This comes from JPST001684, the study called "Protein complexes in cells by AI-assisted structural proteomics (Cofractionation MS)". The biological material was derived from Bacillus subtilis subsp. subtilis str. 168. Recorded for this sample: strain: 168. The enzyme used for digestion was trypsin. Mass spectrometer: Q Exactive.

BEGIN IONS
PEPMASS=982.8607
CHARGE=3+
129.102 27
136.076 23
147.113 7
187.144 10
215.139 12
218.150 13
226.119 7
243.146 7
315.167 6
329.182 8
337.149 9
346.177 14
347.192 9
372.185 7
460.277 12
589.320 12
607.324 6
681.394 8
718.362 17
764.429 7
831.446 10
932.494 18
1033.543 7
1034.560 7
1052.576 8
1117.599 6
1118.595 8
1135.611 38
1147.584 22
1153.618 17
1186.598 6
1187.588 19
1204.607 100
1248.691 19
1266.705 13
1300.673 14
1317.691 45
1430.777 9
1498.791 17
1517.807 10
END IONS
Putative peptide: ENKPGVSNLLTIYSILGNTTIEELEAK (very strong)
Modifications: none; Molecular formula: C130H216N32O45; Monoisotopic mass: 2945.5597 Da; Explained intensity: 89%; From protein: Tryptophan--tRNA ligase (trpS, P21656); Residues: 234-260; Residues whose order the peaks leave open: E1-K3, P4-L10
Labelled peaks: y_1-H2O = 129.102, imm(Y) = 136.076, y_1 = 147.113, internal-LT-CO = 187.144, internal-LT = 215.139, y_2 = 218.150, b_4-H2O 2+ = 226.119, internal-NK = 243.146, internal-SNL = 315.167, y_3-H2O = 329.182, y_3 = 347.192, b_3 = 372.185, y_4 = 460.277, y_5 = 589.320, b_6-H2O = 607.324, y_6 = 718.362, y_7 = 831.446, y_8 = 932.494, y_9 = 1033.543, b_10-H2O = 1034.560, b_10 = 1052.576, b_11-H2O = 1135.611, y_10 = 1147.584, b_11 = 1153.618, y_11-H2O = 1186.598, y_11-NH3 = 1187.588, y_11 = 1204.607, b_12-H2O = 1248.691, b_12 = 1266.705, y_12 = 1317.691, y_13 = 1430.777, b_14-H2O = 1498.791, y_14 = 1517.807